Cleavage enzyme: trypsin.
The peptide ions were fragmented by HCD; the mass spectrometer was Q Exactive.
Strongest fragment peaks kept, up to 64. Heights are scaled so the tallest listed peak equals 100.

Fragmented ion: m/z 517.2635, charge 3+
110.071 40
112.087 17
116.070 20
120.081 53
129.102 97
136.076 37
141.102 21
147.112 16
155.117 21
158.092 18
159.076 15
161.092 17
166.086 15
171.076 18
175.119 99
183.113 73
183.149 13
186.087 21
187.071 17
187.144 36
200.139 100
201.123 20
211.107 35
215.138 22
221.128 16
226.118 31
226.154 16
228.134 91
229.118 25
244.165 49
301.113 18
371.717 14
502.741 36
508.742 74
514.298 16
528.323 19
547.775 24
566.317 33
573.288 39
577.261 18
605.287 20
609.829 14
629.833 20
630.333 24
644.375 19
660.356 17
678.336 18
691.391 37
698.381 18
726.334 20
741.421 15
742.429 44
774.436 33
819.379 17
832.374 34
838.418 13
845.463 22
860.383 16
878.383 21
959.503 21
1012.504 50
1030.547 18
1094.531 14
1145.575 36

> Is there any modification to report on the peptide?
Yes. To report: oxidation on M8.

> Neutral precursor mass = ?
That works out to 1548.769 Da: (m/z − 1.00728) × 3.

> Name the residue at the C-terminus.
K, that is, lysine.

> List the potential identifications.
INIDANAM[Oxidation]YRQPK (firm)

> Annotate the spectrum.
147.112: y1, 244.165: y2, 528.323: y4, 691.391: y5, 838.418: y6, 1094.531: y9, 547.775: y9²⁺, 605.287: y10²⁺, 228.134: b2, 129.102: y1-H2O, 226.154: y2-H2O, 845.463: y7-CH4SO, 959.503: y8-CH4SO, 1030.547: y9-CH4SO, 573.288: y10-CH4SO²⁺, 211.107: b2-NH3, 200.139: a2, 301.113: internal-DAN, 112.087: imm(R-NH3), 136.076: imm(Y)